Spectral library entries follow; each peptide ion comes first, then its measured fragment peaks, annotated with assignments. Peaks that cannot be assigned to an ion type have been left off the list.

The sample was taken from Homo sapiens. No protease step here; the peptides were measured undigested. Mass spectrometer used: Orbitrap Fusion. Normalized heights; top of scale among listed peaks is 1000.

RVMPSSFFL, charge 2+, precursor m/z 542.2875
86.096:185 (imm L/I)
120.081:770 (imm F)
132.102:115 (y1)
279.171:176 (y2)
359.222:19 (a3)
387.218:82 (b3)
571.303:33 (b5)
630.340:82 (a6)
640.322:140 (b6-H2O)
658.334:218 (b6)
697.355:58 (y6)
777.408:395 (a7)
787.393:60 (b7-H2O)
788.375:15 (b7-NH3)
805.403:1000 (b7)
924.477:159 (a8)
952.470:634 (b8)
1083.567:152 (prec)
Confidence: almost certain

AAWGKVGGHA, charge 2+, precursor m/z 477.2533
84.081:47 (imm K-NH3)
110.071:42 (imm H)
115.087:42 (a2)
143.082:35 (b2)
159.092:121 (imm W)
227.115:23 (y2)
341.158:30 (y4)
397.703:20 (y8-NH3^2+)
440.226:20 (y5)
441.734:22 (y9^2+)
568.321:16 (y6)
625.345:86 (y7)
811.424:134 (y8)
953.498:1000 (prec)
Confidence: almost certain